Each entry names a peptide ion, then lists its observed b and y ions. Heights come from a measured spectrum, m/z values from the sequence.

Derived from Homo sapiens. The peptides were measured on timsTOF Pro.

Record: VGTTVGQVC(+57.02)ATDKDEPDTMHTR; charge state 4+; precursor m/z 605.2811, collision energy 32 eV
<peaks>
276.167=71 y2
359.193=66 b4
380.674=84 y6++
413.226=84 y3
429.200=87 y7++
493.722=33 y8++
544.266=91 y4
643.341=83 b7
645.314=100 y5
659.327=63 b13++
672.796=75 y11++
758.838=94 y13++
760.341=7 y6
838.854=58 y14++
857.393=75 y7
888.388=34 y15++
980.928=79 y17++
986.436=55 y8
1030.462=22 y18++
1080.986=90 y19++
1101.463=82 y9
1229.558=7 y10
</peaks>

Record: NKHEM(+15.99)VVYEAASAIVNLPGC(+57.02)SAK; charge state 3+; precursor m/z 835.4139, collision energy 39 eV
<peaks>
427.713=100 b7++
573.766=70 b9++
619.287=86 y6
644.803=62 b11++
656.282=51 b5
679.858=94 y14++
688.319=75 b12++
732.371=38 y7
755.350=79 b6
780.380=32 b14++
825.911=99 y16++
829.914=74 b15++
846.414=49 y8
854.419=55 b7
945.482=66 y9
1058.566=31 y10
1100.530=50 b20++
1129.603=25 y11
1131.548=57 y21++
1216.635=47 y12
1288.599=59 b11
1375.631=36 b12
1446.668=51 b13
</peaks>

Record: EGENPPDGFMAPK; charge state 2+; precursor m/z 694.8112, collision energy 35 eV
<peaks>
315.203=60 y3
316.114=52 b3
430.157=51 b4
527.210=28 b5
593.312=45 y5
650.333=36 y6
739.289=40 b7
765.360=37 y7
862.413=29 y8
959.466=100 y9
1073.508=40 y10
1074.420=25 b10
1145.457=32 b11
</peaks>

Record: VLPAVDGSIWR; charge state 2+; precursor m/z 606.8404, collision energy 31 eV
<peaks>
618.336=51 y5
733.363=100 y6
832.431=72 y7
903.468=59 y8
1000.521=68 y9
</peaks>

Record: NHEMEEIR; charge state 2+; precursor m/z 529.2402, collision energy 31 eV
<peaks>
288.203=40 y2
417.246=63 y3
512.192=55 b4
546.288=70 y4
641.235=40 b5
677.329=60 y5
770.277=38 b6
806.371=100 y6
883.361=32 b7
943.430=28 y7
</peaks>

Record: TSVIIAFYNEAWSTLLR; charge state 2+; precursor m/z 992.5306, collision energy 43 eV
<peaks>
288.155=75 b3
401.239=79 b4
401.287=66 y3
514.324=62 b5
585.361=66 b6
589.367=92 y5
732.429=22 b7
775.446=51 y6
846.483=33 y7
975.526=55 y8
1089.569=74 y9
1138.578=51 b10
1209.615=63 b11
1252.632=100 y10
1399.700=54 y11
1470.738=57 y12
</peaks>

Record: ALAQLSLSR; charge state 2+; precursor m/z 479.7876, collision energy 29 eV
<peaks>
256.166=15 b3
262.151=10 y2
375.235=13 y3
384.224=12 b4
462.267=23 y4
575.351=60 y5
703.410=35 y6
774.447=100 y7
784.456=12 b8
887.531=8 y8
</peaks>

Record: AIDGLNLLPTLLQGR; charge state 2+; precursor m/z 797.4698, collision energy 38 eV
<peaks>
300.155=19 b3
357.177=28 b4
360.199=34 y3
470.261=43 b5
473.283=39 y4
584.304=27 b6
586.367=27 y5
687.415=22 y6
697.388=55 b7
784.468=81 y7
810.472=17 b8
897.552=100 y8
1010.636=35 y9
1124.679=20 y10
1237.763=18 y11
1409.811=14 y13
</peaks>

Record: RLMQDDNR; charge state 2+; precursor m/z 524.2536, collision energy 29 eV
<peaks>
289.162=79 y2
401.233=52 b3
404.189=38 y3
644.318=45 b5
647.274=12 y5
759.345=100 b6
778.315=47 y6
891.399=47 y7
</peaks>

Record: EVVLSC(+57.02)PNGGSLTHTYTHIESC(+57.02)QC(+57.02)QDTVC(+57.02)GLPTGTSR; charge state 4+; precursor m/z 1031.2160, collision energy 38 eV
<peaks>
328.187=21 b3
366.206=39 y7++
441.271=25 b4
474.732=50 y9++
528.303=36 b5
618.321=100 y6
632.304=46 y12++
688.333=22 b6
731.405=19 y7
788.426=22 y8
948.457=29 y9
1047.525=29 y10
1098.523=23 b20++
1148.573=28 y11
1263.600=14 y12
1285.557=25 y22++
1286.084=48 b23++
1404.610=22 y24++
1583.703=28 y28++
</peaks>